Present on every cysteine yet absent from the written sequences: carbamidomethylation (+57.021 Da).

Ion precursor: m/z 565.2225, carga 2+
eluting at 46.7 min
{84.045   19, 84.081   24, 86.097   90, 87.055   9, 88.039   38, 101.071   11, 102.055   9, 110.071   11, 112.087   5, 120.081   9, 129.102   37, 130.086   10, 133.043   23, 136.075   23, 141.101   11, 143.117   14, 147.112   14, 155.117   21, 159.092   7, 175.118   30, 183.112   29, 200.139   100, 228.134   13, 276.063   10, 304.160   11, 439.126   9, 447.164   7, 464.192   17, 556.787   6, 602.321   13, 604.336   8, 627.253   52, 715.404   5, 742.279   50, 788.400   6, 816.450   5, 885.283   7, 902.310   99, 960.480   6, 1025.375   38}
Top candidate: NLCDYCER 99%
Elemental formula: C44H68N14O17S2
Calculated monoisotopic mass: 1128.4328 Da
Intensity explained: 68%
Bonds covered: 6 of 7
Peaks accounted for: immonium E-H2O (84.045) | immonium L/I (86.097) | a_1+ (87.055) | immonium D (88.039) | immonium E (102.055) | immonium R-NH3 (112.087) | immonium C(cam) (133.043) | immonium Y (136.075) | y_1+ (175.118) | a_2+ (200.139) | b_2+ (228.134) | internal CD (276.063) | y_2+ (304.160) | internal CDY (439.126) | y_3-NH3+ (447.164) | y_3+ (464.192) | y_4+ (627.253) | y_5+ (742.279) | y_6-NH3+ (885.283) | y_6+ (902.310)

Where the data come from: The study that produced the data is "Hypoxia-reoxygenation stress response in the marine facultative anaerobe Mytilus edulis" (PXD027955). Species: Mytilus edulis. The digest was prepared with trypsin. The instrument in this experiment was Q Exactive.